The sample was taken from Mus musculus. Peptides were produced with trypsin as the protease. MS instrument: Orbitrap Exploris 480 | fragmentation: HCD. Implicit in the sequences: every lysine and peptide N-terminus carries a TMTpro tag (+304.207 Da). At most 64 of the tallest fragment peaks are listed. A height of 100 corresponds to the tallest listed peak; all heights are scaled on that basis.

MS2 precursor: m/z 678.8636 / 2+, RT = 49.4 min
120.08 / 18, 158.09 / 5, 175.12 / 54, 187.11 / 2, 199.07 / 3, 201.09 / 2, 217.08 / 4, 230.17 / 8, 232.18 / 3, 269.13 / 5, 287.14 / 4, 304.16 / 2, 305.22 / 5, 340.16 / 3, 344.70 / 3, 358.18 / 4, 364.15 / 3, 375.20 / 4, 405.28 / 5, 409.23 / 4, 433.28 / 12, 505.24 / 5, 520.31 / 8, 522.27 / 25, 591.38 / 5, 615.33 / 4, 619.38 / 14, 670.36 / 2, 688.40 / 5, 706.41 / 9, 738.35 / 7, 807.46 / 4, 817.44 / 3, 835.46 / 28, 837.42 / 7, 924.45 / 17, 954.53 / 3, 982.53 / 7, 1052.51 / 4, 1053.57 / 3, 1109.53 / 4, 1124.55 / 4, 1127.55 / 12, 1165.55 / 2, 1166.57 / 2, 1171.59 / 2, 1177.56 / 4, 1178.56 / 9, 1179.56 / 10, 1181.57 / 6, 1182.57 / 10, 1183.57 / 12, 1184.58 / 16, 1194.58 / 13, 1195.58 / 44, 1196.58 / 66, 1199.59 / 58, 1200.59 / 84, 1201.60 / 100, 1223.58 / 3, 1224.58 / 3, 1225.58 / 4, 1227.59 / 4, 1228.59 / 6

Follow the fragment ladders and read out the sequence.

The precursor has m/z 678.8636 and charge 2+, which gives a neutral mass of 1355.713 Da.

In the y series, reading runs from the C-terminus and begins at water plus a proton (19.018):
y1 175.12: +156.10 = R
y2 304.16: +129.04 = E
y3 375.20: +71.04 = A
y4 522.27: +147.07 = F
y6 738.35: +216.08 = a gap consistent with C + L/I, or D + T, or E + S
y7 837.42: +99.07 = V
y8 924.45: +87.03 = S
Gap between the last y ion and the whole peptide (MH+): 432.27 = Q with the terminal +304.21

Start at 1.007 (a proton) and follow the b series from the N-terminus:
b1 433.28: +432.27 = Q with the terminal +304.21
b2 520.31: +87.03 = S
b3 619.38: +99.07 = V
b4 706.41: +87.03 = S
b5 835.46: +129.05 = E
b6 982.53: +147.07 = F
b7 1053.57: +71.04 = A
Delta (MH+ - H2O - last b): 285.14 = a gap consistent with E + R, or V + W

Result: QSVSEFAER, 1355.701 Da (calculated).

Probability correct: 0.99
Matched peaks: [(175.12, "y1"), (304.16, "y2"), (375.20, "y3"), (522.27, "y4"), (738.35, "y6"), (837.42, "y7"), (924.45, "y8"), (433.28, "b1"), (520.31, "b2"), (619.38, "b3"), (706.41, "b4"), (835.46, "b5"), (982.53, "b6"), (1053.57, "b7"), (158.09, "y1-NH3"), (287.14, "y2-NH3"), (358.18, "y3-NH3"), (505.24, "y4-NH3"), (688.40, "b4-H2O"), (817.44, "b5-H2O"), (405.28, "a1"), (591.38, "a3"), (807.46, "a5"), (954.53, "a6"), (364.15, "internal-SEF"), (120.08, "imm F"), (305.22, "tag ion")]